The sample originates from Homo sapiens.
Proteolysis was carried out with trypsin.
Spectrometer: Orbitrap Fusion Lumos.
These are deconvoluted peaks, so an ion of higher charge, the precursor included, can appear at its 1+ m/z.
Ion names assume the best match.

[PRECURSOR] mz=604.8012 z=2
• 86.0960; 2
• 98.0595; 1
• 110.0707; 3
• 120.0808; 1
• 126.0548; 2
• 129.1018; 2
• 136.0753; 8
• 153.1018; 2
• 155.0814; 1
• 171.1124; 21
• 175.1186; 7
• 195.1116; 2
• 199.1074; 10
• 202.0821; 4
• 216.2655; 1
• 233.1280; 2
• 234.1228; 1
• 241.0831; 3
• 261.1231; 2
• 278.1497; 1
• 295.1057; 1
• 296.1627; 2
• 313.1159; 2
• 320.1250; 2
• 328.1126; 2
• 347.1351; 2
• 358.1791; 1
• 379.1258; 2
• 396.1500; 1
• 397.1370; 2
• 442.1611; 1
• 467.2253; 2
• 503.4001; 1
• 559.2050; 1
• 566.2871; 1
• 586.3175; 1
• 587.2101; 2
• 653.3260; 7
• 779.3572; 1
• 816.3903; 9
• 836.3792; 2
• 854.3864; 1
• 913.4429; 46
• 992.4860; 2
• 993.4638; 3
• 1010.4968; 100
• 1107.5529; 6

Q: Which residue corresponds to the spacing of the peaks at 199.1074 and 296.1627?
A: Taking the difference yields 97.0553, in agreement with proline (P), residue mass 97.0528.

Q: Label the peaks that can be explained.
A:
136.0753,imm Y
171.1124,a2
175.1186,y1
195.1116,internal-PP
199.1074,b2
233.1280,internal-PY-CO
261.1231,internal-PY
278.1497,b3-H2O
296.1627,b3
358.1791,internal-PPY
467.2253,y3
566.2871,y4
653.3260,y5
816.3903,y6
913.4429,y7
992.4860,y8-H2O
993.4638,y8-NH3
1010.4968,y8
1107.5529,y9

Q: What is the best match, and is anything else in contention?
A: {"TPPPYSVYER": "99%"}